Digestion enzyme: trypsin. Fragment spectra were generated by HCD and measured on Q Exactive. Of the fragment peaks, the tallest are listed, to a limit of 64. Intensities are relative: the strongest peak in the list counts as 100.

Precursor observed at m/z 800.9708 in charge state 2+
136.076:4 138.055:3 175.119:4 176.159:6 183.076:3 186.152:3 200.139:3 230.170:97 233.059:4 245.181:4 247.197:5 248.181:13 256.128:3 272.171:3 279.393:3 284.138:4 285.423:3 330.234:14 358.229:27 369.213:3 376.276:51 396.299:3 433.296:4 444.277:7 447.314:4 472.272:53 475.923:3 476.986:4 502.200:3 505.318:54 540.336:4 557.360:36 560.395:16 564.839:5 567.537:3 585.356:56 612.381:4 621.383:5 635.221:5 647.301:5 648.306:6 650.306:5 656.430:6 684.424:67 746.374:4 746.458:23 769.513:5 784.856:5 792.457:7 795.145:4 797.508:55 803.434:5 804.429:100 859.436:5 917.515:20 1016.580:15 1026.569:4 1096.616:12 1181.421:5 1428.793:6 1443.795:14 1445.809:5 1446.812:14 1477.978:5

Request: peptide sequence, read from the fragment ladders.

Taking the precursor at m/z 800.9708 with its charge of 2+, we get a neutral mass of 1599.927 Da.

Reading from the C-terminal end, the y series starts at water plus a proton (19.018):
y1 376.276: +357.258 = K(+229.16)
y2 505.318: +129.042 = E
y 804.429: +299.111 = an unresolved gap
y 917.515: +113.086 = L/I
y 1016.580: +99.065 = V
Final y -> MH+: 584.35 = an unresolved gap

b ladder as read from the N-terminus, with a proton (1.007) as the base:
b1 358.229: +357.222 = Q with the terminal +229.16
b2 472.272: +114.043 = N
b3 585.356: +113.084 = L/I
b4 684.424: +99.068 = V
b5 797.508: +113.084 = L/I
b 1096.616: +299.108 = an unresolved gap
(MH+ - H2O) less the final b ion: 486.31 = a gap that could be E + K(+229.16)

So far the sequence reads (tmt)-QNLVL<299.108>EK(tmt), with masses in place of the unread parts. L stands for leucine or isoleucine, which have the same mass.

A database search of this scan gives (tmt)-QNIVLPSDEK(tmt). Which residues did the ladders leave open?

299.108 = PSD (calculated 299.112)
Whole peptide: calculated 1599.924 Da, measured 1599.927.

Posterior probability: 99%
Annotation: y5 at 804.429 | tag ion at 230.170 | b4 at 684.424 | b3 at 585.356 | b5 at 797.508 | y2 at 505.318 | b2 at 472.272 | y1 at 376.276 | a3 at 557.360 | b1 at 358.229 | y6 at 917.515 | y7 at 1016.580 | a1 at 330.234 | b8 at 1096.616 | a2 at 444.277 | parent-NH3++ at 792.457 | a4 at 656.430 | a5 at 769.513